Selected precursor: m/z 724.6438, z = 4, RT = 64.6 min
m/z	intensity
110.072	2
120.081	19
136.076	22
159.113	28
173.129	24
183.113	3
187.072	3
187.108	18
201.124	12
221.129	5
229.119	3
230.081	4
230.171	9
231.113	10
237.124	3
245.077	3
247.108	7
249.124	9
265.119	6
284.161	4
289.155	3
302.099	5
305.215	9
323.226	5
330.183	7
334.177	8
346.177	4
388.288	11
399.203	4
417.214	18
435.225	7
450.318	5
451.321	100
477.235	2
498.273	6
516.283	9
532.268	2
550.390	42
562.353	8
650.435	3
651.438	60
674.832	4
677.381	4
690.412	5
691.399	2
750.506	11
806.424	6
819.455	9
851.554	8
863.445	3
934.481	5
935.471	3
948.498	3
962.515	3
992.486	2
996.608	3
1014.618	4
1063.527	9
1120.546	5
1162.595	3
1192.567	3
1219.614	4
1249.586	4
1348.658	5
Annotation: 451.32 is y1 +K[TMTpro] | 550.39 is y2 +V | 651.44 is y3 +T | 750.51 is y4 +V | 851.55 is y5 +T | 1014.62 is y6 +Y | 187.11 is b2 +SV | 334.18 is b3 +F | 435.23 is b4 +T | 996.61 is y6-H2O | 417.21 is b4-H2O | 516.28 is b5-H2O | 159.11 is a2 | 173.13 is int(TV-CO) | 183.11 is int(TV-H2O) | 187.07 is int(EG) | 201.12 is int(TV) | 221.13 is int(FT-CO) | 229.12 is int(VE) | 231.11 is int(FT-H2O) | 237.12 is int(YT-CO) | 245.08 is int(ED) | 247.11 is int(YT-H2O) | 249.12 is int(FT) | 265.12 is int(YT) | 302.10 is int(DEG) | 477.24 is int(FTVE) | 562.35 is int(EK[TMTpro]) | 677.38 is int(K[TMTpro]ED) | 690.41 is int(GAEK[TMTpro]) | 691.40 is int(EK[TMTpro]E) | 806.42 is int(EK[TMTpro]ED) | 120.08 is F immonium | 136.08 is Y immonium | 305.22 is whole tag
Assignment: SVFTVEGAEK[TMTpro]EDEGVYTVTVK[TMTpro]
Confidence in the match: high, 99%
Calculated monoisotopic mass: 2894.5410 Da
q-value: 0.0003
Protein's organism: Mus musculus
Precursor neutral mass: 2894.546 Da

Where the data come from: The sample derives from Mus musculus. Sample details: material: heart. Cleaved with trypsin. Spectra were acquired by HCD fragmentation; the instrument was Orbitrap Fusion Lumos.